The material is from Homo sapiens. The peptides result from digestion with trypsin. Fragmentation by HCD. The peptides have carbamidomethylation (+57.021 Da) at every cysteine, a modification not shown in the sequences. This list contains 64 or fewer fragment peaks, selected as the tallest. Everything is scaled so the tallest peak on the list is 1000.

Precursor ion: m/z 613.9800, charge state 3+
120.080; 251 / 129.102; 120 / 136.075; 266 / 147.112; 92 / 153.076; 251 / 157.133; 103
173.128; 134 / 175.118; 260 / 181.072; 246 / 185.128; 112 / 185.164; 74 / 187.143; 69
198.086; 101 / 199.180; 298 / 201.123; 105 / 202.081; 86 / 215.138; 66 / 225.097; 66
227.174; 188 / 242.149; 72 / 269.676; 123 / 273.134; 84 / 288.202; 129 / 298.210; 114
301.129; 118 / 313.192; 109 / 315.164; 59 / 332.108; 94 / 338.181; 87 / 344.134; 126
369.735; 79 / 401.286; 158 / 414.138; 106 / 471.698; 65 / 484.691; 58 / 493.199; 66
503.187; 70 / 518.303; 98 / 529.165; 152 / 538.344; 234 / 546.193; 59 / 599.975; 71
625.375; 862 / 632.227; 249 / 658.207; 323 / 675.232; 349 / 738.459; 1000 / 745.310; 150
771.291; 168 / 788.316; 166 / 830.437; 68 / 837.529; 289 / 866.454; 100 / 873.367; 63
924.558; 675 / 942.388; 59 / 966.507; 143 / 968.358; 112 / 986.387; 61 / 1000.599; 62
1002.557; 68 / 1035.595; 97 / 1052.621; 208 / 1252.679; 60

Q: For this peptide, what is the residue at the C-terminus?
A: R (arginine).

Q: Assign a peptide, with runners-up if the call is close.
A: (carb)-HYSDELQSVISHLLR
Certainty: 99%

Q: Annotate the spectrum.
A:
- 738.459: y6+
- 625.375: y5+
- 924.558: y8+
- 675.232: b5+
- 199.180: int(LL-CO)
- 837.529: y7+
- 136.075: immonium Y
- 175.118: y1+
- 153.076: a1+
- 181.072: b1+
- 538.344: y4+
- 1052.621: y9+
- 227.174: int(LL)
- 788.316: b6+
- 401.286: y3+
- 173.128: int(IS-CO)
- 288.202: y2+
- 344.134: b2+
- 269.676: y4++
- 313.192: y5++
- 201.123: int(IS)
- 518.303: y9-NH3++
- 1035.595: y9-NH3+
- 332.108: int(SDE)
- 338.181: int(ISH)
- 369.735: y6++
- 242.149: int(LQ)
- 830.437: y14++
- 225.097: int(SH)
- 493.199: b8-H2O++
- 986.387: b8-NH3+
- 546.193: b4+
- 315.164: int(QSV)

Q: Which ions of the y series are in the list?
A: y1, y2, y3, y4, y5, y6, y7, y8, y9 and y14.